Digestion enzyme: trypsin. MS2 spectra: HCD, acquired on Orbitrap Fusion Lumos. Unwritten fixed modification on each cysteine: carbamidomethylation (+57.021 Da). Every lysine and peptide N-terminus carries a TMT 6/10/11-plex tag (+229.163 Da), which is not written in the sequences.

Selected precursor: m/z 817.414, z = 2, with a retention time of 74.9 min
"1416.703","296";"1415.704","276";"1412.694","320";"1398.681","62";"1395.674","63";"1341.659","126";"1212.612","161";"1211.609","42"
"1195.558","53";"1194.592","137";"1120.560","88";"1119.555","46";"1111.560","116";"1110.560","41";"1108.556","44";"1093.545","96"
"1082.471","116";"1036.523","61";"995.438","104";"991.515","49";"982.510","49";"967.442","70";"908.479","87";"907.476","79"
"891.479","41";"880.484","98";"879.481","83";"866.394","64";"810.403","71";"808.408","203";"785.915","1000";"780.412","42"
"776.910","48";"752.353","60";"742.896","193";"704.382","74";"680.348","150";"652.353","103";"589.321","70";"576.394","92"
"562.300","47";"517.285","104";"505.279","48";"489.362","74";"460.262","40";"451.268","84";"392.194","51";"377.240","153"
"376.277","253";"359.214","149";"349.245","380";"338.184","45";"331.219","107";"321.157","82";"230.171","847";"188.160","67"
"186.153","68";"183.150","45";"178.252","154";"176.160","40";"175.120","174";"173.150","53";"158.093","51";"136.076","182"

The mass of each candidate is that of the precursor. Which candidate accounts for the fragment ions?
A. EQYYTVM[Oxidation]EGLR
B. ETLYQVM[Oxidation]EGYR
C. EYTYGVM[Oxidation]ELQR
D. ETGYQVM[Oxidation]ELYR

D
Matched b and y ions: 2 for A, 5 for B, 2 for C and 9 for D.

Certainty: confident
Assigned peaks: {"y1": 175.120, "y2": 338.184, "y3": 451.268, "b1": 359.214, "b2": 460.262, "b3": 517.285, "b4": 680.348, "b5": 808.408, "b6": 907.476, "y1-NH3": 158.093, "y2-NH3": 321.157, "y4-H2O": 562.300, "y9-CH4SO": 1110.560, "y10-CH4SO": 1211.609, "b8-CH4SO": 1119.555, "a1": 331.219, "a4": 652.353, "a5": 780.412, "a6": 879.481, "imm. Y": 136.076, "cleaved tag": 230.171, "b6 13C": 908.479}